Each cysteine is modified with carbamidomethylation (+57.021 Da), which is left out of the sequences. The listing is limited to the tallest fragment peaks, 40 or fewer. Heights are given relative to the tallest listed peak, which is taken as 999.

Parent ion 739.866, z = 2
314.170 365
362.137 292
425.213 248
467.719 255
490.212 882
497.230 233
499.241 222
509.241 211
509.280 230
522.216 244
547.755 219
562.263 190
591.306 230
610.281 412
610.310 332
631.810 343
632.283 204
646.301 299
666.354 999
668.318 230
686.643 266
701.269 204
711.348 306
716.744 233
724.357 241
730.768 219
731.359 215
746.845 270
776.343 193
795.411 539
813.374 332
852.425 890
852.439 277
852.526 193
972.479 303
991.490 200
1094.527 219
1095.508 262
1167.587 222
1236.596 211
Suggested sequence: IEAANQGQ[Deamidated]GATVYR [99%]
Modified residues: deamidation on Q8
Formula: C62H99N19O23
Explained intensity: 37%
Bonds covered: 7 of 13
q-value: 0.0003
Protein match: Leucine--tRNA ligase (leuS, B8GW27)
Residues: 411-424
Species: Caulobacter vibrioides
Order taken from the database: I1-E2, G9-R14
Ions assigned:
314.170 365 b3
362.137 292 unassigned
425.213 248 unassigned
467.719 255 unassigned
490.212 882 unassigned
497.230 233 unassigned
499.241 222 b5
509.241 211 unassigned
509.280 230 unassigned
522.216 244 unassigned
547.755 219 y10^2
562.263 190 unassigned
591.306 230 unassigned
610.281 412 b6-17
610.310 332 unassigned
631.810 343 unassigned
632.283 204 unassigned
646.301 299 unassigned
666.354 999 y6
668.318 230 unassigned
686.643 266 unassigned
701.269 204 unassigned
711.348 306 unassigned
716.744 233 unassigned
724.357 241 unassigned
730.768 219 unassigned
731.359 215 parent-17^2
746.845 270 unassigned
776.343 193 unassigned
795.411 539 y7
813.374 332 b8
852.425 890 y8
852.439 277 unassigned
852.526 193 unassigned
972.479 303 unassigned
991.490 200 unassigned
1094.527 219 y10
1095.508 262 unassigned
1167.587 222 unassigned
1236.596 211 y12

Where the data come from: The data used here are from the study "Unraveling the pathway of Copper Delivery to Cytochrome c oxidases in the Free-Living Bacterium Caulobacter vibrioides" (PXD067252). organism=Caulobacter vibrioides NA1000. The sample: strain: NA1000; material: whole cells. The sample was digested using trypsin. Instrument = timsTOF Pro.